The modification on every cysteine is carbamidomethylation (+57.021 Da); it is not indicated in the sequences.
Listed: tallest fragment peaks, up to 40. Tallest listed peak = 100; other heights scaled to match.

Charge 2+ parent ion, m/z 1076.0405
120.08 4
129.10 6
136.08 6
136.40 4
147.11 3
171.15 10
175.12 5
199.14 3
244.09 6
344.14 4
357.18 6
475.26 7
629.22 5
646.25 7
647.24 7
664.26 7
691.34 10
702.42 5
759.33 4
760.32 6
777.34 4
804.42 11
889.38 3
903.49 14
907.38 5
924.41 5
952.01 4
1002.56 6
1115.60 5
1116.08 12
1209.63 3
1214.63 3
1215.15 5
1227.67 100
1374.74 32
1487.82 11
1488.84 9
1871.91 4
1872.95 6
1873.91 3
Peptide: SFGENELFPQVVLSEGSVGR
Confidence: 0.90
Other candidates: nothing close
Formula: C95H147N25O32
Explained intensity: 75%
Precursor neutral mass: 2150.066 Da
Peptide ends: one end was not made by the enzyme
Residues whose order the peaks leave open: S1-E6, P9-Q10, S14-E15, G16-G19
Peaks accounted for:
| m/z | ion |
|---|---|
| 120.08 | imm F |
| 171.15 | internal VV-CO |
| 175.12 | y1 |
| 199.14 | internal VV |
| 244.09 | internal EN |
| 357.18 | internal NEL |
| 475.26 | y5 |
| 646.25 | b6-H2O |
| 647.24 | b6-NH3 |
| 664.26 | b6 |
| 691.34 | y7 |
| 759.33 | b7-H2O |
| 760.32 | b7-NH3 |
| 777.34 | b7 |
| 804.42 | y8 |
| 903.49 | y9 |
| 907.38 | b8-NH3 |
| 924.41 | b8 |
| 1002.56 | y10 |
| 1227.67 | y12 |
| 1374.74 | y13 |
| 1487.82 | y14 |

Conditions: Organism: Danio rerio. Experimental condition: material: gastrointestinal tract. enzyme=trypsin. Fragmentation: HCD; instrument: Q Exactive HF.